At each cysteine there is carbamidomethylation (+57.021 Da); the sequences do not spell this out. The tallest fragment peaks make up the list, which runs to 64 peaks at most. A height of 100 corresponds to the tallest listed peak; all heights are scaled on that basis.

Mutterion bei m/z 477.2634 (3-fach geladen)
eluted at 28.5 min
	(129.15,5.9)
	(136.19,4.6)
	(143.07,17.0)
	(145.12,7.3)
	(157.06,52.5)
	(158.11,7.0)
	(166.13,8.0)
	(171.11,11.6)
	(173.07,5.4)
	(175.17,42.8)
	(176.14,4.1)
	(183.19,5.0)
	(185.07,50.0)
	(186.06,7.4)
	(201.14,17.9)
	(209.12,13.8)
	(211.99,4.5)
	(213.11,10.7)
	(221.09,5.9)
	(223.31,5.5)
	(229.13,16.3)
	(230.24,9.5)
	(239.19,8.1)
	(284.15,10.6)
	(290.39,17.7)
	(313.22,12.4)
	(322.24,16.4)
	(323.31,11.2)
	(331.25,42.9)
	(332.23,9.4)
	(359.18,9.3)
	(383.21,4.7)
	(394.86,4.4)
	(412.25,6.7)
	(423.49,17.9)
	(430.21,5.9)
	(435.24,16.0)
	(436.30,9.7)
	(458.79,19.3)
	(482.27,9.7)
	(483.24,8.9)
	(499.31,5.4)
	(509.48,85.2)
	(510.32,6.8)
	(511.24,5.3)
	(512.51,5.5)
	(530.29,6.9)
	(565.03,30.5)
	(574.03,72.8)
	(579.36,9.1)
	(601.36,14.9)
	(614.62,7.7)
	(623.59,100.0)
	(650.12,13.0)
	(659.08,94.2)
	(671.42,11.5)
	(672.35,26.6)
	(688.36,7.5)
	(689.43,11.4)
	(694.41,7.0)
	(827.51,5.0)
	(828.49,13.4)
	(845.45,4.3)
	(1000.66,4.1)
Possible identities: {"IAVETAGVAATDRR": "secure"}
Elemental formula: C59H104N20O21
Calculated mass: 1428.7685 Da
Intensity explained: 67%
Bond coverage: 10 of 13
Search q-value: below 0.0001
From protein: Putative S-adenosyl-L-methionine-dependent methyltransferase MSMEG_0095/MSMEI_0092 (MSMEG_0095, A0QNM2)
Residues: 216-229
Measured neutral mass: 1428.768 Da
Residues the ladder does not order: A9-D12
Peak assignments: 623.59 = y12^2, 659.08 = y13^2, 509.48 = y10^2, 574.03 = y11^2, 157.06 = a2 or y1-H2O, 185.07 = b2, 331.25 = y2, 175.17 = y1, 565.03 = y11-H2O^2, 672.35 = y6-NH3, 458.79 = y9^2, 423.49 = y8^2, 601.36 = y5-NH3, 828.49 = y8-NH3, 650.12 = y13-H2O^2, 671.42 = y6-H2O, 689.43 = y6, 284.15 = b3, 166.13 = y2^2, 530.29 = y4-NH3, 827.51 = y8-H2O, 394.86 = y7^2, 845.45 = y8

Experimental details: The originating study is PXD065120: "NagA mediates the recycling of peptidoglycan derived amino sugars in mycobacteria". The sample was sourced from Mycolicibacterium smegmatis. The sample: material: whole cells; medium: Middlebrook 7H9; time: mid-exponential phase (OD600 0.8); genotype: nagA deletion mutant. The proteins underwent trypsin digestion. For these measurements the instrument was Orbitrap Fusion. Fragment m/z values are accurate only to about 0.5.